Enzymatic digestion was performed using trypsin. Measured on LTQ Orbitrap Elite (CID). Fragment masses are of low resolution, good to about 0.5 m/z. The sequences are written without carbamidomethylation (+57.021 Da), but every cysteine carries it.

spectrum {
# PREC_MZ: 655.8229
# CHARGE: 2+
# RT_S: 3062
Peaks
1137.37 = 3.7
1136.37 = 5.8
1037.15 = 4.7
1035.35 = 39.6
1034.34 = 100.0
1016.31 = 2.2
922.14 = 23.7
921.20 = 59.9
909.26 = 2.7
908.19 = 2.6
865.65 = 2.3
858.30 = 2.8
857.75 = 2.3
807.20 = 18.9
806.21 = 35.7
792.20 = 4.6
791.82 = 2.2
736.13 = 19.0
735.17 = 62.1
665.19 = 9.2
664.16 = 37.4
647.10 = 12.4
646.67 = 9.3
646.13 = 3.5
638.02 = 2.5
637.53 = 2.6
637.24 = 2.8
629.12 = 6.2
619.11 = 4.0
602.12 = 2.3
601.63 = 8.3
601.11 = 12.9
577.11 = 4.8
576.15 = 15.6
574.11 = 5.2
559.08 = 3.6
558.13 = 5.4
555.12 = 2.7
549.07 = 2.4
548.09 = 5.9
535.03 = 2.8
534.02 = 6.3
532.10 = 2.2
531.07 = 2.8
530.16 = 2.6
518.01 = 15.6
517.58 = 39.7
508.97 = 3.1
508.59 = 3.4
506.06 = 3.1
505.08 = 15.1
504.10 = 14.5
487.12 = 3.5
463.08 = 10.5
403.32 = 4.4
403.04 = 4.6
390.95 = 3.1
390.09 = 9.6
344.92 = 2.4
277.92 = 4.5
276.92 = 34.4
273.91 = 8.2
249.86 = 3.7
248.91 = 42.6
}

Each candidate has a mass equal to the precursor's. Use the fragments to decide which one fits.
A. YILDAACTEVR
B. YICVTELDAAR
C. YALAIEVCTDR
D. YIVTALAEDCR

A, sequence YILDAACTEVR.

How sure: very high, 99%
Assignments:
248.91	a2
273.91	y2
276.92	b2
390.09	b3
390.95	b3+i
403.04	y3
504.10	y4
505.08	b4
506.06	b4+i
517.58	y9^2
558.13	b5-H2O
574.11	y10^2
576.15	b5
577.11	b5+i
629.12	b6-H2O
646.13	y5-H2O
646.67	precursor-H2O^2
664.16	y5
665.19	y5+i
735.17	y6
736.13	y6+i
806.21	y7
908.19	b8
921.20	y8
922.14	y8+i
1016.31	y9-H2O
1034.34	y9
1035.35	y9+i
1136.37	b10
1137.37	b10+i